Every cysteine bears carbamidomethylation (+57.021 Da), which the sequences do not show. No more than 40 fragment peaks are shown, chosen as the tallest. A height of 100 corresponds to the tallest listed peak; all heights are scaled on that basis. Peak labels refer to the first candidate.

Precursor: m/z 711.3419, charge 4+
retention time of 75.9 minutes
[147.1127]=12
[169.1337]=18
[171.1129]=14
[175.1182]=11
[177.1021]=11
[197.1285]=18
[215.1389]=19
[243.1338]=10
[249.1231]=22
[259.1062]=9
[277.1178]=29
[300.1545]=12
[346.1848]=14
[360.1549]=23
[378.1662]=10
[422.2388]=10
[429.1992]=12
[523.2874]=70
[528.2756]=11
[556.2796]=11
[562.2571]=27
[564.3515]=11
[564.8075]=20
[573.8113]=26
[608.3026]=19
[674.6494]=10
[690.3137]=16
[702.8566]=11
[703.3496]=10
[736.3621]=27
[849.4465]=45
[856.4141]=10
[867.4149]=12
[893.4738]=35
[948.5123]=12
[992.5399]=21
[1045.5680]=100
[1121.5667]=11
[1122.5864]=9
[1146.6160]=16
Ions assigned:
175.1182: y1 +R
346.1848: y3 +GN
562.2571: y5 +TD
690.3137: y6 +Q
867.4149: y23+++
243.1338: b2 +EL
215.1389: a2
Sequence: ELEALGHELPGHLFHDDELQTDGNR, 60%
Measured neutral mass: 2841.338 Da

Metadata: The sample material stems from Bos taurus. The digesting enzyme was trypsin. Acquired on Q Exactive with HCD.